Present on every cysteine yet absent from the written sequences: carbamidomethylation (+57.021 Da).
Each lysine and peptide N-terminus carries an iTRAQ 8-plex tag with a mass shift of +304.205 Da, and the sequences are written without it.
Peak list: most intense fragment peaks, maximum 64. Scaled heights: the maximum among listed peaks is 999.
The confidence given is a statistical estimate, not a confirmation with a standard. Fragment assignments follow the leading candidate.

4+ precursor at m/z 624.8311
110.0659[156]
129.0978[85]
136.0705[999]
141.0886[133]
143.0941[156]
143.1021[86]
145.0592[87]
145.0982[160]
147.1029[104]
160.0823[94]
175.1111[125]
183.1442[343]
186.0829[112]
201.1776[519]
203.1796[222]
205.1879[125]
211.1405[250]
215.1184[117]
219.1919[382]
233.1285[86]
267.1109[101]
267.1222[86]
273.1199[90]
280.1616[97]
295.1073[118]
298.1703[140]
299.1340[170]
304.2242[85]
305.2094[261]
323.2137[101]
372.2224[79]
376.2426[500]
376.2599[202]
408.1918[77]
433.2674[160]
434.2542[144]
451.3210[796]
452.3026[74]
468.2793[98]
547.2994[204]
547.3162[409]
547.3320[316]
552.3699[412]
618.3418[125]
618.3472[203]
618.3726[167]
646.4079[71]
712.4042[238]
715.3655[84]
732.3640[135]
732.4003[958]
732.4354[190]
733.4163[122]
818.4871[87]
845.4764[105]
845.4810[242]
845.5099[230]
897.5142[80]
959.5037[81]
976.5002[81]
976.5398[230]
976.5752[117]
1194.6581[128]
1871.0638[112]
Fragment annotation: y1+ = 451.3210, y2+ = 552.3699, y3+ = 712.4042, y8+ = 1194.6581, b1+ = 376.2426, b2+ = 433.2674, b3+ = 547.3162, b4+ = 618.3472, b5+ = 732.4003, b6+ = 845.4764, b7+ = 976.5002, b5-NH3+ = 715.3655, b7-NH3+ = 959.5037, internal SGQ = 273.1199
Putative peptide: AGNANIMYYPLSGQCTK (99%)
Elemental formula: C95[13C]14H174N28[15N]2O32S2; Monoisotopic mass: 2495.2762 Da; Mass error: +7.6 ppm; Intensity explained: 33%; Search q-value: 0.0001; Order not fixed by the main ion series: P10-Q14

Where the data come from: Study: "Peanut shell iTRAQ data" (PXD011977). Sample organism: Arachis hypogaea. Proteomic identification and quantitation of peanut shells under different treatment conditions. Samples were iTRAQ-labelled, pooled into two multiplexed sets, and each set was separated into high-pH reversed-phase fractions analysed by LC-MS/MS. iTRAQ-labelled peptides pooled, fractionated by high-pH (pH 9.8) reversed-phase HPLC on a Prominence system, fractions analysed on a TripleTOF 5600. The peptides come from proteins digested with trypsin. Spectrometer: TripleTOF 5600.